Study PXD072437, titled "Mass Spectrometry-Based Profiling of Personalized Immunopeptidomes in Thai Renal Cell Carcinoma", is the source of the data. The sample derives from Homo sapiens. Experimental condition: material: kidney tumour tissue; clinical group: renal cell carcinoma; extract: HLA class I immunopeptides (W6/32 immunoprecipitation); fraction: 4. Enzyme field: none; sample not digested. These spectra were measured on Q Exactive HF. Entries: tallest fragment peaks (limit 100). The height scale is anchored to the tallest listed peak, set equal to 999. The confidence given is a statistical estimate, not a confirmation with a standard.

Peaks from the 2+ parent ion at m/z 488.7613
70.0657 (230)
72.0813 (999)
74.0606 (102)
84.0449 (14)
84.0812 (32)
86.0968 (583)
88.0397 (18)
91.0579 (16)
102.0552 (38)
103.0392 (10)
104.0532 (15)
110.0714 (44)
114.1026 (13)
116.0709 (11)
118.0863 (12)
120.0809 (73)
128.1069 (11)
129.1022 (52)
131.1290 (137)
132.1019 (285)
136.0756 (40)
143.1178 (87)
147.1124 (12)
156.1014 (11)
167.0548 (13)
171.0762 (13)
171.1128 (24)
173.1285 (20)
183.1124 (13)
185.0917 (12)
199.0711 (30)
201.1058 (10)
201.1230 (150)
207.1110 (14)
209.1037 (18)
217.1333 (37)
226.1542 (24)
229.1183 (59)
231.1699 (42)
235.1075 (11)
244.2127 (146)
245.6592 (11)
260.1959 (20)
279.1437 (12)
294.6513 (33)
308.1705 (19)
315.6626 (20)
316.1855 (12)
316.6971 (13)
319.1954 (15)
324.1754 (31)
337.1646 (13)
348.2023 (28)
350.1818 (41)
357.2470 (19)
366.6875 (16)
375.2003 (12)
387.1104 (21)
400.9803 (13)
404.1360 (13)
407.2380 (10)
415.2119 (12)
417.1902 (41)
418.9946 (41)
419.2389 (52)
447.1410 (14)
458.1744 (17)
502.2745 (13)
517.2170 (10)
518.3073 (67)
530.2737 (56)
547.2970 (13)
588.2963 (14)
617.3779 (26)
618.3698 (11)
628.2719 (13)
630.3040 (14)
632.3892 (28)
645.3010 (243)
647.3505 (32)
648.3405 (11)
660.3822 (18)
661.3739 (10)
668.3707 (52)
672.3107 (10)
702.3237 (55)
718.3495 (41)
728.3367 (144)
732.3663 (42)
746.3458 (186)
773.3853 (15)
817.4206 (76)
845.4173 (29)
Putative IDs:
1. REMLDTVL, confident
Modifications: none
Molecular formula: C41H73N11O14S
Theoretical neutral mass: 975.5059 Da
Error: +2.2 ppm
Intensity explained: 60%
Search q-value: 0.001
Protein's organism: Homo sapiens
Precursor neutral mass: 975.508 Da
Residues the ladder does not order: R1-M3
Fragment ions: 72.0813 [Imm-V]; 86.0968 [Imm-L/I]; 132.1019 [y1]; 645.3010 [b5]; 746.3458 [b6]; 201.1230 [internal TV]; 728.3367 [b6-H2O]; 74.0606 [Imm-T]; 817.4206 [a7]; 229.1183 [internal LD]; 530.2737 [b4]; 231.1699 [y2]; 417.1902 [b3]; 718.3495 [a6]; 102.0552 [Imm-E]; 845.4173 [b7]; 173.1285 [internal TV-CO]; 88.0397 [Imm-D]; 104.0532 [Imm-M]; 84.0449 [Imm-E-H2O]; 183.1124 [internal TV-H2O]; 628.2719 [b5-NH3]